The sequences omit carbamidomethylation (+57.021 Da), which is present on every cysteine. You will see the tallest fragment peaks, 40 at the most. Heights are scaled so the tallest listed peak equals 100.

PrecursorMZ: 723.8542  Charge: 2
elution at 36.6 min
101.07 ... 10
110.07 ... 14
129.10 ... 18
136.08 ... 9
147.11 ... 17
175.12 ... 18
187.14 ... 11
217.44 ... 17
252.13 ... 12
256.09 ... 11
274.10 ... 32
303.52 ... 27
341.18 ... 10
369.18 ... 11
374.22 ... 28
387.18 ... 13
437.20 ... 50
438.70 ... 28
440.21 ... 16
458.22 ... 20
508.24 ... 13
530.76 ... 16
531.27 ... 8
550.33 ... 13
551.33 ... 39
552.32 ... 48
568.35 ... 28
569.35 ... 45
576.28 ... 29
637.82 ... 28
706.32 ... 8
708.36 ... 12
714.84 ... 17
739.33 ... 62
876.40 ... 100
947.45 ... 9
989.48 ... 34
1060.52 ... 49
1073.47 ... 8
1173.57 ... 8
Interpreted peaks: y1 175.12; y3 374.22; y5 576.28; y6 739.33; y7 876.40; y7(2+) 438.70; y8 989.48; y9 1060.52; y9(2+) 530.76; y11(2+) 637.82; b3 274.10; b4 387.18; b5 458.22; b7 708.36; b10 1073.47; b3-H2O 256.09; b4-H2O 369.18; b5-H2O 440.21; parent-H2O(2+) 714.84; immonium Q 101.07; immonium H 110.07; immonium Y 136.08
Sequence: GDTIALHYSDAQR 0.99
Mods: none | Explained intensity: 60% | Cleavages seen: 9 of 12 | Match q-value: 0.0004 | Source protein: acetate--CoA ligase (acsA, A0ABT6TID4) | Residues the ladder does not order: G1-D2, S9-D10, A11-Q12

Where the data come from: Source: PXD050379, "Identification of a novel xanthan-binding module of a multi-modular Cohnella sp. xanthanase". Material from Cohnella sp. was analysed. Experimental condition: strain: 56 VKM B-36720; genome: JAZDQE000000000; material: culture supernatant (secretome); extract: in-gel tryptic digest. The proteins were cleaved with trypsin. How were the spectra acquired? On Q Exactive HF, using HCD.